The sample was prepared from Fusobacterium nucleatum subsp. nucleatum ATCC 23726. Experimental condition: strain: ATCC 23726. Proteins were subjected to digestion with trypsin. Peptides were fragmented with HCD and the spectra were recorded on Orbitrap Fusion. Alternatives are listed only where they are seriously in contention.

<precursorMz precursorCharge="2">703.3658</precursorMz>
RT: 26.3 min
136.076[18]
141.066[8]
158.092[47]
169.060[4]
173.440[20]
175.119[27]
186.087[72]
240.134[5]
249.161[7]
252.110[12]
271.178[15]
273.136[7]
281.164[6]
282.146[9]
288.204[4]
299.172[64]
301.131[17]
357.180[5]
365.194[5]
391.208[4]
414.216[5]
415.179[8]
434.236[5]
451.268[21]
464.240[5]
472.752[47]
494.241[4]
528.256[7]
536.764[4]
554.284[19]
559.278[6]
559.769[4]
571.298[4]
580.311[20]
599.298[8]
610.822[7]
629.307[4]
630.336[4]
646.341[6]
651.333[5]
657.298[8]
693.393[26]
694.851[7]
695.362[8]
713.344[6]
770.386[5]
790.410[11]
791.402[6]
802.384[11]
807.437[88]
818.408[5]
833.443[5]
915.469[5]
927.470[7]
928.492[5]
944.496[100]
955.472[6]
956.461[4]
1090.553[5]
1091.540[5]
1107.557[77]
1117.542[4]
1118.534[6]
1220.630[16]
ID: NALYHNIEYLR
Posterior probability: 0.99
Elemental formula: C64H96N18O18
Precursor error: +1.5 ppm
Explained intensity: 83%
Cleavages seen: 10 of 10
Protein match: Putative alanine racemase (HMPREF0397_1525, D5RE90)
Residues: 12-22
Taxon: Fusobacterium nucleatum
Neutral mass: 1404.717 Da
Assignments: y1 = 175.119, y2 = 288.204, y3 = 451.268, y4 = 580.311, y5 = 693.393, y6 = 807.437, y7 = 944.496, y7^2 = 472.752, y8 = 1107.557, y8^2 = 554.284, y9^2 = 610.822, y10^2 = 646.341, b2 = 186.087, b3 = 299.172, b5 = 599.298, b6 = 713.344, b8 = 955.472, b9 = 1118.534, b9^2 = 559.769, y3-NH3 = 434.236, y6-NH3 = 790.410, y7-NH3 = 927.470, y7-NH3^2 = 464.240, b2-NH3 = 169.060, b3-H2O = 281.164, b3-NH3 = 282.146, a2 = 158.092, a3 = 271.178, a5 = 571.298, precursor-NH3^2 = 694.851, int. HN = 252.110, int. YH-CO = 273.136, int. YH = 301.131, int. NIE = 357.180, int. HNI = 365.194, int. LYH = 414.216, int. LYHN = 528.256, Imm-Y = 136.076